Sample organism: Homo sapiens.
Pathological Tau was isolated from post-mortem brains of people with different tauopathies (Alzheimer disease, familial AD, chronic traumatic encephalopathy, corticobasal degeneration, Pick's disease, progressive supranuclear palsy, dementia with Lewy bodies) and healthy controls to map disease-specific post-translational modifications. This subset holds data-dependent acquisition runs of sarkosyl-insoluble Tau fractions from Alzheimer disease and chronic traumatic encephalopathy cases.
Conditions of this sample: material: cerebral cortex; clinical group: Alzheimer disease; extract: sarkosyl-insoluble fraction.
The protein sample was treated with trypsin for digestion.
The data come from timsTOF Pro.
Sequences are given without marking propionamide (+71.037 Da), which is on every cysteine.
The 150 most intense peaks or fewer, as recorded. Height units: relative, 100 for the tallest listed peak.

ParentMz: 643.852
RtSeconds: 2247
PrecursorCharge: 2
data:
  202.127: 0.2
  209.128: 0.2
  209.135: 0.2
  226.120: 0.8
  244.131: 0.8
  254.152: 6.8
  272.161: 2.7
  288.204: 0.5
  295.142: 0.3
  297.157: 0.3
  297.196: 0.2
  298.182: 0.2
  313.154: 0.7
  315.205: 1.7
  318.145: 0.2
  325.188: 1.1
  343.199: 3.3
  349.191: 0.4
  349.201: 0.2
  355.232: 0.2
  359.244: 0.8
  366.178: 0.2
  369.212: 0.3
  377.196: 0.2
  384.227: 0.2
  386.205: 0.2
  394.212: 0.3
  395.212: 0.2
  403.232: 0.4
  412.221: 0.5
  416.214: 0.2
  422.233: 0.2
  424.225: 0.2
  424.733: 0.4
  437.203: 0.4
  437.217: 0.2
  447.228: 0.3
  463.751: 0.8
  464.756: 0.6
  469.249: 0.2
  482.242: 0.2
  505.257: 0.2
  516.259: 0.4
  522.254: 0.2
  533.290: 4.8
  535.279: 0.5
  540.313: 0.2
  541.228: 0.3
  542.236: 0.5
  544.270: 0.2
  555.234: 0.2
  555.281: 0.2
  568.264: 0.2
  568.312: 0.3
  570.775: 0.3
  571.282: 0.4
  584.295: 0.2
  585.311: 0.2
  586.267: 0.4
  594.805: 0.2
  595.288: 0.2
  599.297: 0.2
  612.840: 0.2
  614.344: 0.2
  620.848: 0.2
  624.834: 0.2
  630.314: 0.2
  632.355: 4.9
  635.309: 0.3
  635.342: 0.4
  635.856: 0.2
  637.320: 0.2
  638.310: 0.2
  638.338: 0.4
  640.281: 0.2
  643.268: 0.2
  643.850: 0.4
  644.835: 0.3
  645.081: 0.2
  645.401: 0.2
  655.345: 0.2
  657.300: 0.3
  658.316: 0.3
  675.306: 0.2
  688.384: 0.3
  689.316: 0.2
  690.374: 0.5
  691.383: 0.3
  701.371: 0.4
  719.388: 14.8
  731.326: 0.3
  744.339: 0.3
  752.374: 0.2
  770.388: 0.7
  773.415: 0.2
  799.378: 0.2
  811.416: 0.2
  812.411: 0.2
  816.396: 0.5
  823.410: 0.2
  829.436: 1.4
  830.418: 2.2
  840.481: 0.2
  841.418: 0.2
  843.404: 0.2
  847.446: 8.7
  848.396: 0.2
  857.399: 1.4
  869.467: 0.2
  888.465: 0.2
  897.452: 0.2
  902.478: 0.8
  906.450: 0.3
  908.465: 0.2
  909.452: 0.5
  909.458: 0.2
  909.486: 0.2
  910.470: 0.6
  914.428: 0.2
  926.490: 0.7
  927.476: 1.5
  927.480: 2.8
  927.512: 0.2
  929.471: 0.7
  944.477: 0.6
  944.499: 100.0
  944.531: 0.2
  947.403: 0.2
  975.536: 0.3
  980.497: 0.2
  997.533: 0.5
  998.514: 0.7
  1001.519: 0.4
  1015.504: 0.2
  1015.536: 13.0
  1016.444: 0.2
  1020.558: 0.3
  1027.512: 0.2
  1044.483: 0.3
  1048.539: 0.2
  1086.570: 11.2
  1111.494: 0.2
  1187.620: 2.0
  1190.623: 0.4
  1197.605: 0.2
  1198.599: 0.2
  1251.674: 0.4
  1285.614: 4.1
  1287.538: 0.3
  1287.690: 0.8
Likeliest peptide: VTAAPQSVCALR (prob. 99%)
Chemical formula: C54H95N17O17S
Monoisotopic mass: 1285.6813 Da
Matched intensity: 83%
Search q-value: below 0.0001
Protein match: Alpha-2-macroglobulin (A2M, P01023)
Residues: 587-598
Neutral mass: 1285.689 Da
Order not fixed by the main ion series: L11-R12
Fragment annotation:
* 944.499 = y8
* 719.388 = y6
* 1015.536 = y9
* 1086.570 = y10
* 847.446 = y7
* 254.152 = b3-H2O
* 632.355 = y5
* 533.290 = y4
* 343.199 = b4
* 272.161 = b3
* 830.418 = y7-NH3
* 1187.620 = y11
* 315.205 = a4
* 927.476 = y8-NH3
* 829.436 = y7-H2O
* 325.188 = b4-H2O
* 463.751 = y8-H2O++
* 226.120 = internal PQ
* 244.131 = internal TAA
* 359.244 = y3
* 926.490 = y8-H2O
* 998.514 = y9-NH3
* 412.221 = internal PQSV
* 535.279 = y10-NH3++
* 288.204 = y2
* 997.533 = y9-H2O
* 643.850 = precursor++
* 586.267 = internal PQSVC
* 516.259 = y4-NH3
* 701.371 = y6-H2O
* 297.157 = internal APQ
* 657.300 = internal PQSVCA
* 568.312 = b6
* 655.345 = b7
* 540.313 = a6
* 585.311 = y11-H2O++
* 424.225 = y7++
* 638.310 = b7-NH3